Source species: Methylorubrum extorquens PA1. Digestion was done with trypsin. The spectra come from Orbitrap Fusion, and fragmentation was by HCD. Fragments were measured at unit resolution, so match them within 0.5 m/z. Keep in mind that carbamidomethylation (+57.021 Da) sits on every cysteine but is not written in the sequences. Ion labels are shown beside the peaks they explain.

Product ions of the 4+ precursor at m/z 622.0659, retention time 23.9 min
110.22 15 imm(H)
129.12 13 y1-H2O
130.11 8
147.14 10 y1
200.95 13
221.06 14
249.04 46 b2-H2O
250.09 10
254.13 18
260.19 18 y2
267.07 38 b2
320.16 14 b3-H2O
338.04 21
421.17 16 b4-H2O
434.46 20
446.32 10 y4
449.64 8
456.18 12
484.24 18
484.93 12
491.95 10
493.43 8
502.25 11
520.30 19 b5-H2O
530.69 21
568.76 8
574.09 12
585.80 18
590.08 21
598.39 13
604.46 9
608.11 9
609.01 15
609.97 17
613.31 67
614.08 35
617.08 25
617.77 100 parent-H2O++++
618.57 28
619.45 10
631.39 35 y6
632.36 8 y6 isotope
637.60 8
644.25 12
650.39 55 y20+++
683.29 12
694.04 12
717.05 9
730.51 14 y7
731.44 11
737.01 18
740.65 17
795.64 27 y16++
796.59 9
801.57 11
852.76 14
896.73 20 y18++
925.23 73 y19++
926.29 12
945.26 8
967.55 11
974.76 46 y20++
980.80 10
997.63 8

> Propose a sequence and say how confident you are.
EHATVVGSDGGHVGTVDHVGKGEIK
Confidence: very high
Other possibilities: none in contention

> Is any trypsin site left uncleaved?
Missed cleavages: 1; C-terminal to K21.

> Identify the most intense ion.
m/z 617.77 is identified as parent-H2O++++, representing the whole peptide after loss of water.

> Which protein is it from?
Uncharacterized protein (BK022_00485, A0A1S1PAS7), residues 9 to 33 (shared; other genes: 1).